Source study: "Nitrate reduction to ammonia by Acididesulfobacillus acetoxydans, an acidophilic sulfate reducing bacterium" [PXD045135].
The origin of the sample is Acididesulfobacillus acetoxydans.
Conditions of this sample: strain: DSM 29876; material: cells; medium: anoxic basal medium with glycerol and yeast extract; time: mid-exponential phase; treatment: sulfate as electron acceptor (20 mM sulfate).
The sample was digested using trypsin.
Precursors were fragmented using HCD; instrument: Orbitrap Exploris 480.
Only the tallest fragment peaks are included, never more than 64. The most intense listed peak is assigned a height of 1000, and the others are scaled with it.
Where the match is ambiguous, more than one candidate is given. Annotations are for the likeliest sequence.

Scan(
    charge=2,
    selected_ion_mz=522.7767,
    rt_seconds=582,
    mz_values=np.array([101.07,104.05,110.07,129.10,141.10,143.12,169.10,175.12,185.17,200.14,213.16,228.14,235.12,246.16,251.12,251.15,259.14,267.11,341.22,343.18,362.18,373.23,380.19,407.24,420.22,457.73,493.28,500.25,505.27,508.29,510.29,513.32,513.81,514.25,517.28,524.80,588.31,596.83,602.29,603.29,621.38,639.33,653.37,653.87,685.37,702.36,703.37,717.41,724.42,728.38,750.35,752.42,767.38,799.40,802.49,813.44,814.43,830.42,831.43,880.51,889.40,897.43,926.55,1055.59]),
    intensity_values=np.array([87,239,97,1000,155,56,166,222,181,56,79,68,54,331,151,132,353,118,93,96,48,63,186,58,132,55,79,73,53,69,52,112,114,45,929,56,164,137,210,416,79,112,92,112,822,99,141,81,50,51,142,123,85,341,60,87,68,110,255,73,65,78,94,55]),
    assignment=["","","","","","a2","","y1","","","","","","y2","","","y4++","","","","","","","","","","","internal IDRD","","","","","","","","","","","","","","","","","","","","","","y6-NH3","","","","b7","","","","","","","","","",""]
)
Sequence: GLEIDRDAR - probable
Modified residues: none
Formula: C42H73N15O16
Precursor mass error: +2.8 ppm
Intensity explained: 14%
Backbone bonds with an ion: 3 of 8
Organism: Acididesulfobacillus acetoxydans
Further peaks fit a co-eluting peptide: MKLHELKPAPGSTR [z=3] - b3 373.23, y4 420.22, b4 510.29, y5 517.28, y6 588.31, b5 639.33, y7 685.37, b6 752.42, b7 880.51, y9 926.55, y10 1055.59